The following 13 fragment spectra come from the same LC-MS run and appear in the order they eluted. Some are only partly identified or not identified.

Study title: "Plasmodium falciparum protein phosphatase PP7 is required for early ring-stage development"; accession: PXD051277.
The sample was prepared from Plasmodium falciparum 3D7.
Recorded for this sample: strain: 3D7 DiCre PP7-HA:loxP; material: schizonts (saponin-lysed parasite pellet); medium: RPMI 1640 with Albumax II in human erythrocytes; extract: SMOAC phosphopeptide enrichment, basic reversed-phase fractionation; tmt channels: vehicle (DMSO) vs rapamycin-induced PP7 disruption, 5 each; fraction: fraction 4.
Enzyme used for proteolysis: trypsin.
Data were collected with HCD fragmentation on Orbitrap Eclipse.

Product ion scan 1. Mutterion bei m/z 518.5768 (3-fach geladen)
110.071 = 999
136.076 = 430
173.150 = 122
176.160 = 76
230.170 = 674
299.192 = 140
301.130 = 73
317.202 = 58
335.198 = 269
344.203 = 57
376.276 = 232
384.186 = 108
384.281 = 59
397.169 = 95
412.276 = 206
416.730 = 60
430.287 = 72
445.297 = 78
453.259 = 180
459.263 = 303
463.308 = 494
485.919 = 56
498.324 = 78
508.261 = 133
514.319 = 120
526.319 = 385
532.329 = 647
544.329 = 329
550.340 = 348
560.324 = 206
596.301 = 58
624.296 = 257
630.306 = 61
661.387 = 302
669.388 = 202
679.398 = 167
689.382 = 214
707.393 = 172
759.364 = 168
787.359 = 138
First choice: [TMT6plex]-S[Phospho]LNYHS[Phospho]SK[TMT6plex]
Confidence in the match: very likely
Observed mass: 1552.709 Da
Matched peaks: 376.276 y_1 | 463.308 y_2 | 630.306 y_3 | 384.186 y_4++ | 397.169 b_1 | 624.296 b_3 | 787.359 b_4 | 445.297 y_2-H2O | 532.329 y_3-H3PO4 | 669.388 y_4-H3PO4 | 335.198 y_4-H3PO4++ | 416.730 y_5-H3PO4++ | 412.276 b_2-H3PO4 | 526.319 b_3-H3PO4 | 689.382 b_4-H3PO4 | 596.301 a_3 | 759.364 a_4 | 485.919 p-H3PO4+++ | 301.130 int YH | 110.071 H immonium | 136.076 Y immonium | 230.170 whole tag

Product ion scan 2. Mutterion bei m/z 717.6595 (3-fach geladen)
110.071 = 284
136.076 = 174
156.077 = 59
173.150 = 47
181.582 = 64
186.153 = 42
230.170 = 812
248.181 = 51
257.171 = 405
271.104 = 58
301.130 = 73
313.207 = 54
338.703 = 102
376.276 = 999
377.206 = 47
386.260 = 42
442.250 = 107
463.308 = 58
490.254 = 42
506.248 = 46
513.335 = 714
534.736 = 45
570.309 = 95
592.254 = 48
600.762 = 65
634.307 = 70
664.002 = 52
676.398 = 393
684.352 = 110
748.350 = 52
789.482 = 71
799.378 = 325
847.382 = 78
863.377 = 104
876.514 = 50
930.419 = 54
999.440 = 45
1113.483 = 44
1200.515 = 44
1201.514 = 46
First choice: [TMT6plex]-M[Oxidation]EQNDMS[Phospho]NSLYHK[TMT6plex]
Confidence in the match: very likely
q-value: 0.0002
Observed mass: 2149.957 Da
Matched peaks: 376.276 y_1 | 513.335 y_2 | 257.171 y_2++ | 676.398 y_3 | 338.703 y_3++ | 789.482 y_4 | 876.514 y_5 | 377.206 b_1 | 506.248 b_2 | 634.307 b_3 | 748.350 b_4 | 863.377 b_5 | 442.250 b_2-CH4SO | 570.309 b_3-CH4SO | 684.352 b_4-CH4SO | 799.378 b_5-CH4SO | 930.419 b_6-CH4SO | 301.130 int YH | 110.071 H immonium | 136.076 Y immonium | 230.170 whole tag

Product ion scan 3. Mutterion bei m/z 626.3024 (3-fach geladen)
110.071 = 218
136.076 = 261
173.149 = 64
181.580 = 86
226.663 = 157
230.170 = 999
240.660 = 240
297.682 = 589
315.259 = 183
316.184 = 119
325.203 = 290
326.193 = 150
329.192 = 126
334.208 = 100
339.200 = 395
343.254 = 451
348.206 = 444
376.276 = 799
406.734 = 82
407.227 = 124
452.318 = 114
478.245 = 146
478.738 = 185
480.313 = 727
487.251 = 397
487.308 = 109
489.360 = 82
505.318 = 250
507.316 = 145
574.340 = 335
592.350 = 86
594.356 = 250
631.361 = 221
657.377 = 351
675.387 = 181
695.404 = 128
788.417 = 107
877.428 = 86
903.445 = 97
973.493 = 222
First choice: [TMT6plex]-IHNTYDMT[Phospho]SEK[TMT6plex]
Confidence in the match: toss-up
Other possibilities: [TMT6plex]-IHNTYDMTS[Phospho]EK[TMT6plex] - long shot
The site of the modification is ambiguous.
Observed mass: 1875.885 Da
Matched peaks, assuming the first: 376.276 y_1 | 505.318 y_2 | 592.350 y_3 | 343.254 b_1 | 480.313 b_2 | 240.660 b_2++ | 594.356 b_3 | 297.682 b_3++ | 695.404 b_4 | 348.206 b_4++ | 973.493 b_6 | 487.251 b_6++ | 487.308 y_2-H2O | 574.340 y_3-H2O | 675.387 y_4-H3PO4 | 339.200 b_4-H2O++ | 478.245 b_6-H2O++ | 478.738 b_6-NH3++ | 315.259 a_1 | 452.318 a_2 | 110.071 H immonium | 136.076 Y immonium | 230.170 whole tag

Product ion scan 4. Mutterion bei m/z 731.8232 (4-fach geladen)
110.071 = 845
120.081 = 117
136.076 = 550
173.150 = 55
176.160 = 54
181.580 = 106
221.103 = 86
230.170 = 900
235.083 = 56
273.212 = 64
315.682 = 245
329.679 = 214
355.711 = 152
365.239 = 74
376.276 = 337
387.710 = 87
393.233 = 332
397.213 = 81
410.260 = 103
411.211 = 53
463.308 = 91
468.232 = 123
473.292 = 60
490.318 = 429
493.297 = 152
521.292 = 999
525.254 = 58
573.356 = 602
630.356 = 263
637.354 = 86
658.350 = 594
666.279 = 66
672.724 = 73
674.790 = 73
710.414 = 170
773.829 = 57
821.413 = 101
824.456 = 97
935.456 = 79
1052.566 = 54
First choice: [TMT6plex]-YQHYNNDS[Phospho]DNTFDLNHM[Oxidation]NK[TMT6plex]
Confidence in the match: very likely
Other possibilities: [TMT6plex]-YQHYNNDSDNT[Phospho]FDLNHM[Oxidation]NK[TMT6plex] - long shot
The site of the modification is ambiguous.
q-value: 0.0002
Observed mass: 2923.264 Da
Matched peaks, assuming the first: 376.276 y_1 | 490.318 y_2 | 637.354 y_3 | 387.710 y_4++ | 393.233 b_1 | 521.292 b_2 | 658.350 b_3 | 329.679 b_3++ | 821.413 b_4 | 411.211 b_4++ | 935.456 b_5 | 468.232 b_5++ | 525.254 b_6++ | 473.292 y_2-NH3 | 573.356 y_3-CH4SO | 710.414 y_4-CH4SO | 355.711 y_4-CH4SO++ | 824.456 y_5-CH4SO | 1052.566 y_7-CH4SO | 674.790 b_9-H3PO4++ | 365.239 a_1 | 493.297 a_2 | 630.356 a_3 | 110.071 H immonium | 120.081 F immonium | 136.076 Y immonium | 230.170 whole tag

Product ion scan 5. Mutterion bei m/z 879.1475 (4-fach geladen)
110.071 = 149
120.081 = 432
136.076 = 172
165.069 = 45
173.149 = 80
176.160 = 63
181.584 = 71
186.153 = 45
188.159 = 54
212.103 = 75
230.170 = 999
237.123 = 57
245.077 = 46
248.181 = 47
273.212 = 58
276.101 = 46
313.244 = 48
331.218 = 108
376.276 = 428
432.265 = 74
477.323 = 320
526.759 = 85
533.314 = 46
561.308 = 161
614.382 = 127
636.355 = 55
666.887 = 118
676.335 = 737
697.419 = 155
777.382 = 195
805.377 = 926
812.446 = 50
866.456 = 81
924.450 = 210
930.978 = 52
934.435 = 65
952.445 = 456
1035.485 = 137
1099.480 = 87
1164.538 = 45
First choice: [TMT6plex]-TTEDEFM[Oxidation]QTYENS[Phospho]TDK[TMT6plex]YDM[Oxidation]HTK[TMT6plex]
Confidence in the match: long shot
Other possibilities: [TMT6plex]-TTEDEFM[Oxidation]QT[Phospho]YENSTDK[TMT6plex]YDM[Oxidation]HTK[TMT6plex] - long shot; [TMT6plex]-TTEDEFM[Oxidation]QTYENST[Phospho]DK[TMT6plex]YDM[Oxidation]HTK[TMT6plex] - long shot; [TMT6plex]-TTEDEFM[Oxidation]QTYENSTDK[TMT6plex]Y[Phospho]DM[Oxidation]HTK[TMT6plex] - long shot
The site of the modification is ambiguous.
Observed mass: 3512.561 Da
Matched peaks, assuming the first: 376.276 y_1 | 477.323 y_2 | 614.382 y_3 | 331.218 b_1 | 432.265 b_2 | 561.308 b_3 | 676.335 b_4 | 805.377 b_5 | 952.445 b_6 | 1099.480 b_7 | 697.419 y_4-CH4SO | 812.446 y_5-CH4SO | 934.435 b_6-H2O | 1035.485 b_7-CH4SO | 533.314 a_3 | 777.382 a_5 | 924.450 a_6 | 245.077 int ED | 276.101 int M[Oxidation]Q | 636.355 int DK[TMT6plex]Y | 110.071 H immonium | 120.081 F immonium | 136.076 Y immonium | 230.170 whole tag

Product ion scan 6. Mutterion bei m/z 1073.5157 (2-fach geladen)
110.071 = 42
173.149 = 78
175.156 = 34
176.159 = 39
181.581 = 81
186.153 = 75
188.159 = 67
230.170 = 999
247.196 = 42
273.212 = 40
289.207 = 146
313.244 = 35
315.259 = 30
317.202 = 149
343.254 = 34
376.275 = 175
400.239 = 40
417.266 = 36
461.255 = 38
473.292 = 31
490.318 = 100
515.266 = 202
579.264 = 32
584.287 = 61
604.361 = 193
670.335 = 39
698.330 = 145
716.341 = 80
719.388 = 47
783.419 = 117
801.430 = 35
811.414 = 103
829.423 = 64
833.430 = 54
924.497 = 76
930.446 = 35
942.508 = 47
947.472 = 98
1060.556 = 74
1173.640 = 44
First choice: [TMT6plex]-SM[Oxidation]DS[Phospho]NIIINNDNNK[TMT6plex]
Confidence in the match: near certain
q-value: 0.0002
Observed mass: 2145.017 Da
Matched peaks: 376.275 y_1 | 490.318 y_2 | 604.361 y_3 | 719.388 y_4 | 833.430 y_5 | 947.472 y_6 | 1060.556 y_7 | 1173.640 y_8 | 317.202 b_1 | 579.264 b_3 | 473.292 y_2-NH3 | 930.446 y_6-NH3 | 400.239 b_2-CH4SO | 515.266 b_3-CH4SO | 289.207 a_1 | 230.170 whole tag

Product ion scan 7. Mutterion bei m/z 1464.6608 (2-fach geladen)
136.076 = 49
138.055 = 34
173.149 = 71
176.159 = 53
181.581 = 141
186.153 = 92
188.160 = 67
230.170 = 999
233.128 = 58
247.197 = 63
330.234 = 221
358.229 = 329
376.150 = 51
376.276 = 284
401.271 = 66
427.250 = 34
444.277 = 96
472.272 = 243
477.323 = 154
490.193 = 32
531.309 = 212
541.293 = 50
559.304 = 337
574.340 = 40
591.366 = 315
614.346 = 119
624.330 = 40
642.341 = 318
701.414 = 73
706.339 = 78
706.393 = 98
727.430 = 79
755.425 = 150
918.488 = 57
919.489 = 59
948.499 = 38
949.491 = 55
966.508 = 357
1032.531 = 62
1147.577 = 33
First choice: [TMT6plex]-QNSM[Oxidation]IY[Phospho]NNDSQDNIPYDNTK[TMT6plex]
Confidence in the match: toss-up
Other possibilities: [TMT6plex]-QNSM[Oxidation]IYNNDS[Phospho]QDNIPYDNTK[TMT6plex] - long shot
The site of the modification is ambiguous.
Observed mass: 2927.307 Da
Matched peaks, assuming the first: 376.276 y_1 | 477.323 y_2 | 591.366 y_3 | 706.393 y_4 | 966.508 y_6 | 358.229 b_1 | 472.272 b_2 | 559.304 b_3 | 706.339 b_4 | 574.340 y_3-NH3 | 948.499 y_6-H2O | 949.491 y_6-NH3 | 541.293 b_3-H2O | 642.341 b_4-CH4SO | 755.425 b_5-CH4SO | 330.234 a_1 | 444.277 a_2 | 531.309 a_3 | 376.150 int PYD | 490.193 int PYDN | 136.076 Y immonium | 230.170 whole tag

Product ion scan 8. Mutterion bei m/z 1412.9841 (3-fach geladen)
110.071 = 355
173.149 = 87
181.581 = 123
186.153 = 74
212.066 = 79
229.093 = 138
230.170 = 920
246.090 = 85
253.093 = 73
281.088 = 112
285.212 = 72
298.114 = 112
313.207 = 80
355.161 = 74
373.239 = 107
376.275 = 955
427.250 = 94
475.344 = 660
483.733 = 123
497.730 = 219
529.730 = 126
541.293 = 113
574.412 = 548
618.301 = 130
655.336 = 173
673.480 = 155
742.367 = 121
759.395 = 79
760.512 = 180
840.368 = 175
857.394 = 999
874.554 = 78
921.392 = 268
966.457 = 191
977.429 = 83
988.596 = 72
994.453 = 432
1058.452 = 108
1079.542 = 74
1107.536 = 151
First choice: [TMT6plex]-M[Oxidation]NNNSDHLQQNGVMNLNS[Phospho]NNVENNNNNNSVVVK[TMT6plex]
Confidence in the match: very likely
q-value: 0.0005
Observed mass: 4235.930 Da
Matched peaks: 376.275 y_1 | 475.344 y_2 | 574.412 y_3 | 673.480 y_4 | 760.512 y_5 | 874.554 y_6 | 988.596 y_7 | 921.392 b_6 | 1058.452 b_7 | 529.730 b_7++ | 427.250 b_2-CH4SO | 541.293 b_3-CH4SO | 655.336 b_4-CH4SO | 742.367 b_5-CH4SO | 857.394 b_6-CH4SO | 994.453 b_7-CH4SO | 1107.536 b_8-CH4SO | 110.071 H immonium | 230.170 whole tag

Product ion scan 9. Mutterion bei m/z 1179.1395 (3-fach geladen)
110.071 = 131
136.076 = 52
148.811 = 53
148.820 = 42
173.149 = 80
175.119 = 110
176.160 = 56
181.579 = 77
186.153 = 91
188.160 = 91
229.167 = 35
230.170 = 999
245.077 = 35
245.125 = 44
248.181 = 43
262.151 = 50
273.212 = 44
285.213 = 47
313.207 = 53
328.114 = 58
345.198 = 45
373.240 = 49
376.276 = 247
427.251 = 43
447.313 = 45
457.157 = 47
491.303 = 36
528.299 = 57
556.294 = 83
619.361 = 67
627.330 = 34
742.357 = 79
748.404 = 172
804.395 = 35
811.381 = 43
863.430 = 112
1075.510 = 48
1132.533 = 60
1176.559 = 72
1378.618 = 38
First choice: [TMT6plex]-M[Oxidation]NEADS[Phospho]ADS[Phospho]DDEK[TMT6plex]DSDTPDDELMISR
Confidence in the match: likely
Observed mass: 3534.397 Da
Matched peaks: 175.119 y_1 | 262.151 y_2 | 619.361 y_5 | 748.404 y_6 | 863.430 y_7 | 1075.510 y_9 | 1176.559 y_10 | 1378.618 y_12 | 245.125 y_2-NH3 | 427.251 b_2-CH4SO | 556.294 b_3-CH4SO | 627.330 b_4-CH4SO | 742.357 b_5-CH4SO | 230.170 whole tag

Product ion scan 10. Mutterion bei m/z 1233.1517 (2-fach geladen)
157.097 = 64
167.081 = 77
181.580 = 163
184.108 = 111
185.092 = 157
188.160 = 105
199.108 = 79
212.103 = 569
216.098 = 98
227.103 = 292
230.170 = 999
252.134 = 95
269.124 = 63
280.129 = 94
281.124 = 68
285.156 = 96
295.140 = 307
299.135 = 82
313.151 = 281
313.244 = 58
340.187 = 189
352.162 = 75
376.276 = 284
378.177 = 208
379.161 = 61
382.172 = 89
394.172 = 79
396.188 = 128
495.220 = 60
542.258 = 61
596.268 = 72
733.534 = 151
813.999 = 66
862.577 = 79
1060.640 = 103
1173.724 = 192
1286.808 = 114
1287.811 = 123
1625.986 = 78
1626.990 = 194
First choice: [Acetyl]-ASPNTTQPEIILS[Phospho]EEK[TMT6plex]K[TMT6plex]
Confidence in the match: very likely
Observed mass: 2464.289 Da
Matched peaks: 376.276 y_1 | 733.534 y_2 | 862.577 y_3 | 1060.640 y_5-H3PO4 | 1173.724 y_6-H3PO4 | 1286.808 y_7-H3PO4 | 1625.986 y_10-H3PO4 | 280.129 b_3-H2O | 394.172 b_4-H2O | 495.220 b_5-H2O | 596.268 b_6-H2O | 281.124 int SPN-H2O | 295.140 int PNT-H2O | 299.135 int SPN | 313.151 int PNT | 340.187 int PEI | 542.258 int PNTTQ | 230.170 whole tag | 1287.811 y_7-H3PO4 13C

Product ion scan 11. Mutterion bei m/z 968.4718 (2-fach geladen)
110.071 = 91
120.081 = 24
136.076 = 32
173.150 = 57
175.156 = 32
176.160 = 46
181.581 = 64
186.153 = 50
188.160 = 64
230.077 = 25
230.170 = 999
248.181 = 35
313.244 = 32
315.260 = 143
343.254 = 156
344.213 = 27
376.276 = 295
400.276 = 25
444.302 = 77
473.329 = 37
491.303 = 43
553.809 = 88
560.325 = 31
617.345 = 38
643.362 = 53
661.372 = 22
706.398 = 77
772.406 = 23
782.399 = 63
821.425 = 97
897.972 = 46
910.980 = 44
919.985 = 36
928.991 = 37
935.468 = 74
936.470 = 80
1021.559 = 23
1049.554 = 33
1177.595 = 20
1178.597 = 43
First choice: [TMT6plex]-ITFDDNIETS[Phospho]DK[TMT6plex]
Confidence in the match: likely
Other possibilities: [TMT6plex]-ITFDDNIET[Phospho]SDK[TMT6plex] - long shot
The site of the modification is ambiguous.
Observed mass: 1934.929 Da
Matched peaks, assuming the first: 376.276 y_1 | 491.303 y_2 | 343.254 b_1 | 444.302 b_2 | 706.398 b_4 | 821.425 b_5 | 935.468 b_6 | 1177.595 b_8 | 560.325 y_3-H3PO4 | 661.372 y_4-H3PO4 | 315.260 a_1 | 120.081 F immonium | 230.170 whole tag | 936.470 b_6 13C

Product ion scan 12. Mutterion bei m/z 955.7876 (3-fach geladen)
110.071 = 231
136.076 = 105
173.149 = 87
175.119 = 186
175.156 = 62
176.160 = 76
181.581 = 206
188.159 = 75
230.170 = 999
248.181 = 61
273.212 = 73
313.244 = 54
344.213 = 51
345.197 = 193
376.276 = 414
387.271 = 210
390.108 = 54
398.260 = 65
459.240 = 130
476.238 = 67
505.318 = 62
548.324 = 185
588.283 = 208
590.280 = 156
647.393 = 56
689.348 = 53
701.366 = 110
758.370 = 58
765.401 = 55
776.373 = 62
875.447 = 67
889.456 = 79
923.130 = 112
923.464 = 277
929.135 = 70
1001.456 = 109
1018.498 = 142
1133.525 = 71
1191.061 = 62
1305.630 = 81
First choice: [TMT6plex]-DMNVS[Phospho]NEIYK[TMT6plex]DEIC[Carbamidomethyl]NDVIR
Confidence in the match: near certain
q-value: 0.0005
Observed mass: 2864.341 Da
Matched peaks: 175.119 y_1 | 387.271 y_3 | 776.373 y_6 | 889.456 y_7 | 1018.498 y_8 | 1133.525 y_9 | 345.197 b_1 | 476.238 b_2 | 590.280 b_3 | 689.348 b_4 | 758.370 b_5-H3PO4 | 1001.456 b_7-H3PO4 | 875.447 b_11-H3PO4++ | 1191.061 b_16-H3PO4++ | 923.130 p-H3PO4+++ | 390.108 int C[Carbamidomethyl]ND | 765.401 int YK[TMT6plex]DE | 136.076 Y immonium | 230.170 whole tag | 923.464 p-H3PO4+++ 13C

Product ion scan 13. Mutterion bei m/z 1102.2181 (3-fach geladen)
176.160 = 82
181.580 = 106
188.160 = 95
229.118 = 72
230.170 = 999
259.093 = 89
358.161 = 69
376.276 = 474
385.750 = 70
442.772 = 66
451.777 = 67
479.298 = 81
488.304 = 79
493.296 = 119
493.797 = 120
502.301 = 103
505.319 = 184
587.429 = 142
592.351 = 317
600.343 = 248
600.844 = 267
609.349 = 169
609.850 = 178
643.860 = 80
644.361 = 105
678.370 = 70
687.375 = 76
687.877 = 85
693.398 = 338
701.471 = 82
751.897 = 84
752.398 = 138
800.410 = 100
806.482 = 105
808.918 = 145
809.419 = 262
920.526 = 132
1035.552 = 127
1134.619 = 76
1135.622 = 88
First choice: [TMT6plex]-K[TMT6plex]NS[Phospho]NTVDSSENVEEVVDNLTSEK[TMT6plex]
Confidence in the match: very likely
Other possibilities: [TMT6plex]-K[TMT6plex]NSNTVDS[Phospho]SENVEEVVDNLTSEK[TMT6plex] - long shot
The site of the modification is ambiguous.
Observed mass: 3303.632 Da
Matched peaks, assuming the first: 376.276 y_1 | 505.319 y_2 | 592.351 y_3 | 693.398 y_4 | 806.482 y_5 | 920.526 y_6 | 1035.552 y_7 | 1134.619 y_8 | 587.429 b_1 | 701.471 b_2 | 385.750 b_3-H3PO4++ | 442.772 b_4-H3PO4++ | 493.296 b_5-H3PO4++ | 600.343 b_7-H3PO4++ | 643.860 b_8-H3PO4++ | 687.375 b_9-H3PO4++ | 751.897 b_10-H3PO4++ | 808.918 b_11-H3PO4++ | 229.118 int VE | 259.093 int EE | 358.161 int VEE | 230.170 whole tag | 493.797 b_5-H3PO4++ 13C | 600.844 b_7-H3PO4++ 13C | 644.361 b_8-H3PO4++ 13C | 687.877 b_9-H3PO4++ 13C | 752.398 b_10-H3PO4++ 13C | 809.419 b_11-H3PO4++ 13C | 1135.622 y_8 13C